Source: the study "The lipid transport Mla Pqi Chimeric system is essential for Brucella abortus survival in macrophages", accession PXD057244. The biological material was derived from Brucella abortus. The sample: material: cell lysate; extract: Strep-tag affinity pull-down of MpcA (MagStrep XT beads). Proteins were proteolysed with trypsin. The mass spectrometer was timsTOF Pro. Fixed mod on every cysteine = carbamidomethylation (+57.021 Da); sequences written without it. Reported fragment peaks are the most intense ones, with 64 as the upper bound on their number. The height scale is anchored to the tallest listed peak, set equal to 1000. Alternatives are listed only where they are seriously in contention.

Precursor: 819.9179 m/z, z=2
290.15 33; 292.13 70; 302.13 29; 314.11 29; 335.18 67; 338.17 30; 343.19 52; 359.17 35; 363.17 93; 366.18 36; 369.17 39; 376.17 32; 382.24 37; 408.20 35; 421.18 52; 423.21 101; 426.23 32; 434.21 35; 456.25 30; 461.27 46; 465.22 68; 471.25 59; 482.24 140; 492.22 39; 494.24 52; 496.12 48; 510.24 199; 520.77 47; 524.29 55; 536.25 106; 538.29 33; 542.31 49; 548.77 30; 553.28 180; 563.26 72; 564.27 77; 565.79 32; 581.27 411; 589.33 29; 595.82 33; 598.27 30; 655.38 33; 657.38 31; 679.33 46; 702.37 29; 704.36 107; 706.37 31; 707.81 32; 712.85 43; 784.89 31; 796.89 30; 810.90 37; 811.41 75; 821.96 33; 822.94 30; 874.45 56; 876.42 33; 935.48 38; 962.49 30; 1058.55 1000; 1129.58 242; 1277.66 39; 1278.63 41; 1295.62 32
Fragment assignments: {"y4": 461.27, "y5 +Q": 589.33, "y6 +D": 704.36, "y8 +GI": 874.45, "y10 +PS": 1058.55, "y11 +A": 1129.58, "b4": 363.17, "b5 +F": 510.24, "b6 +A": 581.27, "b10": 935.48, "y3-NH3": 343.19, "y10-H2O++": 520.77, "b5-H2O": 492.22, "b6-H2O": 563.26, "a5": 482.24, "a6": 553.28, "precursor-H2O++": 810.90, "precursor-NH3++": 811.41, "FFA internal": 366.18}
Peptide matches:
  ASGFFAPSGIDQTNVK | strong, 90%
Modifications: none
Error: +9.9 ppm
Intensity explained: 60%
Bond coverage: 7 of 15
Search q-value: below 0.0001
From protein: Thiamine-binding periplasmic protein (thiB, Q57BC4)
Protein's organism: Brucella abortus
Order not shown by the fragments: A1-F4, P7-S8, G9-I10, T13-K16